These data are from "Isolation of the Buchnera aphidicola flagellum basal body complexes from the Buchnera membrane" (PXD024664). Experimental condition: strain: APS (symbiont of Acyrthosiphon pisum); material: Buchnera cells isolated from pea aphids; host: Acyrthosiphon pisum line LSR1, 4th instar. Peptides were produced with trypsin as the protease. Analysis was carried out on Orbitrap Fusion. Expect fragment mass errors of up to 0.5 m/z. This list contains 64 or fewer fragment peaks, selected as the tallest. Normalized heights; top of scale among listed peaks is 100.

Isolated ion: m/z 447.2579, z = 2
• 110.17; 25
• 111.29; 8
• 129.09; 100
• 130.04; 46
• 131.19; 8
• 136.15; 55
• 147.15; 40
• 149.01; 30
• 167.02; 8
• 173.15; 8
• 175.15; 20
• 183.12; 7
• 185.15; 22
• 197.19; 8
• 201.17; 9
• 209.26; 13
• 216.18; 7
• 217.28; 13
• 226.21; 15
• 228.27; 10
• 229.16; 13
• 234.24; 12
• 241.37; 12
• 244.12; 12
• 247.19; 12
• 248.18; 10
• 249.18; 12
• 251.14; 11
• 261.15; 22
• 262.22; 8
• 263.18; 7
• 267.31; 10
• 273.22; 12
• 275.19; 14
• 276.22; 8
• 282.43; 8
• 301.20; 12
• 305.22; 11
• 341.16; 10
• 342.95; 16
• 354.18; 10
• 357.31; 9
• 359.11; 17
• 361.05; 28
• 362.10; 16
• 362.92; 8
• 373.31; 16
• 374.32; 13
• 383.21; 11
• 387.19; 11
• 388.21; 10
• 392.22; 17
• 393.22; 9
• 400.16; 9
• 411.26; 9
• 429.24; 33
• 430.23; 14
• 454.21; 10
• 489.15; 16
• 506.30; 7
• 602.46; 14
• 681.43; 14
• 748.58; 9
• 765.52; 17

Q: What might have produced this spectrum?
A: KYIDLNK
Confidence in the match: 99%

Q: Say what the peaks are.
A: 129.09 (y_1-H2O), 136.15 (imm Y), 147.15 (y_1), 261.15 (y_2), 275.19 (b_2-NH3), 357.31 (y_3-NH3), 387.19 (b_3-H2O), 489.15 (y_4), 602.46 (y_5), 765.52 (y_6)

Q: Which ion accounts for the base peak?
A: m/z: 129.09 | Ion: y_1-H2O | Description: the last residue (K), charge 1+ after loss of water

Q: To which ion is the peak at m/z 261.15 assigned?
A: The peak at m/z 261.15 is the ion y_2, which here means the last 2 residues (NK), charge 1+.

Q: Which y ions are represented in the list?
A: y1, y2, y4, y5 and y6.

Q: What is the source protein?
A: Protein translocase subunit SecA (secA, P57297), residues 836 to 842.